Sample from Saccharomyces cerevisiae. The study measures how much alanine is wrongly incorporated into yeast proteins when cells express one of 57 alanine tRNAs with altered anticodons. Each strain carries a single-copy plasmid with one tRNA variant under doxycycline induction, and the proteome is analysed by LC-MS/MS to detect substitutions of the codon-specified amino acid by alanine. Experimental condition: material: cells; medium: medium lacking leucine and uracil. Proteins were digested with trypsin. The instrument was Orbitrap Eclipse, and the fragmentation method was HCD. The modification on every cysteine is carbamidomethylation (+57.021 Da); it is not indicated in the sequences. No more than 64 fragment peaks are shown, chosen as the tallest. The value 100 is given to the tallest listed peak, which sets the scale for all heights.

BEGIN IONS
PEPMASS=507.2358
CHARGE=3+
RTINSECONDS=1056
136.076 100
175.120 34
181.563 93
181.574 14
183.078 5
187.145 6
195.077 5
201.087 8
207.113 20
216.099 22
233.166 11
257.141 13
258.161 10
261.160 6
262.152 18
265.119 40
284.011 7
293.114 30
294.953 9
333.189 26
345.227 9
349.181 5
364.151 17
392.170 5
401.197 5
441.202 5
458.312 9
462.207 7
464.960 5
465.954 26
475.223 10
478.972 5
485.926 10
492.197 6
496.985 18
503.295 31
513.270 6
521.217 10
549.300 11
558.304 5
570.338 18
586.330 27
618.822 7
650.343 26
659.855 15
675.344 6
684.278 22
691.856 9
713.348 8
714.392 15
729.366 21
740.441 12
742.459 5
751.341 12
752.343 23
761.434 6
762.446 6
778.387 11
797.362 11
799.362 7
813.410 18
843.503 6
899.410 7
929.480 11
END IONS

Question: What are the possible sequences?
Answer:
  YEAYSQQM[+15.9949]K[+42.0106]ASR [confident]

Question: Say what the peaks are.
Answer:
136.076 imm. Y
175.120 y1
262.152 y2
265.119 a2
293.114 b2
333.189 y3
364.151 b3
503.295 y4
586.330 y5-CH4SO
714.392 y6-CH4SO
778.387 y6
929.480 y8-CH4SO

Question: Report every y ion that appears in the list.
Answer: y1, y2, y3, y4 and y6.